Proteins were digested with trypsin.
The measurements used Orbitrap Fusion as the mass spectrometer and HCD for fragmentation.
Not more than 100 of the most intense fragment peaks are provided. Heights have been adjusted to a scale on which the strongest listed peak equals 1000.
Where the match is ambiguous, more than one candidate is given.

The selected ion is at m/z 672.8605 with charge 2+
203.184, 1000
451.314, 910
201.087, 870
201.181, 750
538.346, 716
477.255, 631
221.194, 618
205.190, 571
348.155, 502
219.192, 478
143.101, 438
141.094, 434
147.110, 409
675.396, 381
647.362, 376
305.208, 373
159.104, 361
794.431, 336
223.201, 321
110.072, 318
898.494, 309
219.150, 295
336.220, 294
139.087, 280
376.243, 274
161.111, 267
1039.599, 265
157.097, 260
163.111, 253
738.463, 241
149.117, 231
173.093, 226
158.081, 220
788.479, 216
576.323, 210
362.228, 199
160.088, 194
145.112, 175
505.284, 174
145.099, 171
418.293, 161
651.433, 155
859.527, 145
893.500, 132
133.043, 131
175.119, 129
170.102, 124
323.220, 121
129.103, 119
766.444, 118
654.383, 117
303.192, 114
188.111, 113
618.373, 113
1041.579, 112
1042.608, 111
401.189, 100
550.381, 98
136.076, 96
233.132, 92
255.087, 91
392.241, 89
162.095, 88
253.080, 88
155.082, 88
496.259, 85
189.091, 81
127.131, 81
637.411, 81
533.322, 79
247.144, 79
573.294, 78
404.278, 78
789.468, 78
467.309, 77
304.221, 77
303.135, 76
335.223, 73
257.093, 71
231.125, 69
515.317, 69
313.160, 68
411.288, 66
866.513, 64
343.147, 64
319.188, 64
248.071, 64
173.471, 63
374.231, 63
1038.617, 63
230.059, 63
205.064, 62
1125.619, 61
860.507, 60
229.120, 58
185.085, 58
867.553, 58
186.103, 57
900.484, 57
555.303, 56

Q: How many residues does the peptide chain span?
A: Residues: 9.

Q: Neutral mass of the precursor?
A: It is 1343.706 Da, since (m/z − 1.00728) × 2 gives that value.

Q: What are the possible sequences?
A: AEFVC(+57.02)SISK(+304.21), confident, 99%

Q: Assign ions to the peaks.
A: imm(C(cam)) 133.043 | a2+ 173.093 | b2+ 201.087 | b3+ 348.155 | y1+ 451.314 | y2+ 538.346 | y3+ 651.433 | y4+ 738.463 | y5+ 898.494

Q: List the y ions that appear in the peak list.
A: y1, y2, y3, y4 and y5.

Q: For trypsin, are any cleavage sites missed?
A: Missed cleavages: none.